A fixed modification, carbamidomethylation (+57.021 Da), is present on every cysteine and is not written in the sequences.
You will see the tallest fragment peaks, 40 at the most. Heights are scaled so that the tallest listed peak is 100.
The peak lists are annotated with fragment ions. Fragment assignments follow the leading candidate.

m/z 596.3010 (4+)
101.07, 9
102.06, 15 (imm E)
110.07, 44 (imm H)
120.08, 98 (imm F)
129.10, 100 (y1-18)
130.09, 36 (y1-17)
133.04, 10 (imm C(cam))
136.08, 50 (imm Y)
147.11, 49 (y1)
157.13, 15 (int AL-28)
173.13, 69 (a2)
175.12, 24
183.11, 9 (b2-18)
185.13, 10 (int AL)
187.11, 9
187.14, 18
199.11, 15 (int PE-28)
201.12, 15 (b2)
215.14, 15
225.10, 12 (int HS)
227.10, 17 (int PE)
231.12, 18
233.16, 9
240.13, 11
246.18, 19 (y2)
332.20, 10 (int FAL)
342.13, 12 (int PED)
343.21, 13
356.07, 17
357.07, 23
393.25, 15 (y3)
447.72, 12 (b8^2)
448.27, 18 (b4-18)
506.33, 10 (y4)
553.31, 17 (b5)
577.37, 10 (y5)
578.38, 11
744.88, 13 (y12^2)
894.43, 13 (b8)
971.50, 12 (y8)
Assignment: SLKHSPEDPEKYSCFALFVK, 90%
Mods: only the fixed ones
Chemical formula: C109H164N26O32S
Theoretical neutral mass: 2381.1726 Da
Bonds covered: 9 of 19
Protein match: DNA-dependent protein kinase catalytic subunit (PRKDC, P78527)
Location: 690-709
Taxon: Homo sapiens
Precursor neutral mass: 2381.175 Da

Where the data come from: Species sampled: Homo sapiens. The sample: material: peripheral blood mononuclear cells; treatment: untreated control; extract: nuclear proteins; method: Q Exactive LC-MS/MS. The proteins underwent trypsin digestion. Precursors were fragmented using HCD.